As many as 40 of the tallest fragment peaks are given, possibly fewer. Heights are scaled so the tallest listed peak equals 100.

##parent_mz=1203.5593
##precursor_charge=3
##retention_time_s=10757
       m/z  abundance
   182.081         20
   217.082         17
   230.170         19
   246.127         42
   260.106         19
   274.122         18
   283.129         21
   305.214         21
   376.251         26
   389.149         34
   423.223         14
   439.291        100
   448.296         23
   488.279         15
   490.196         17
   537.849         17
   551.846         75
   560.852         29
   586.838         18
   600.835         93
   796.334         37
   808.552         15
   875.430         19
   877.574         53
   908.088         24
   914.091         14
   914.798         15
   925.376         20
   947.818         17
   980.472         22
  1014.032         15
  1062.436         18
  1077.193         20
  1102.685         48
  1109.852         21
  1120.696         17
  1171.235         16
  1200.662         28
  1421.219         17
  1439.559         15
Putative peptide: [+304.2071]-AK[+304.2071]S[+79.9663]PQPPVEEEDEHFDDTVVC[+57.0215]LDTY [probable]
Mods: a TMTpro tag on the N-terminus, a TMTpro tag on K2, phosphorylation on S3 and carbamidomethylation on C21
Monoisotopic mass: 3607.6563 Da
Error: -0.1 ppm
Matched intensity: 64%
Bonds covered: 6 of 24
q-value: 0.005
Taxon: Homo sapiens
Specificity: one end was not made by the enzyme
Order taken from the database: P4-Q5, P6-D23
Fragment matches: 182.081 is y1, 217.082 is int. DT, 246.127 is int. C[+57.0215]L-CO, 260.106 is int. VC[+57.0215], 274.122 is int. C[+57.0215]L, 283.129 is y2, 305.214 is intact tag, 376.251 is b1, 389.149 is int. C[+57.0215]LD, 423.223 is int. PPVE, 439.291 is b3-H3PO4++, 488.279 is b3++, 490.196 is int. C[+57.0215]LDT, 551.846 is b5-H3PO4++, 600.835 is b5++, 808.552 is b2, 877.574 is b3-H3PO4, 1014.032 is b13-H3PO4++, 1102.685 is b5-H3PO4, 1200.662 is b5

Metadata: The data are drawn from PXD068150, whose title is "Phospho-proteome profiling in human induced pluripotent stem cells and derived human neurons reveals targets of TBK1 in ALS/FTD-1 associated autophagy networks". Origin (species): Homo sapiens. Experimental condition: method: TMTpro 18-plex, Orbitrap HCD MS2. The protein sample was treated with trypsin for digestion. Precursor fragmentation: HCD.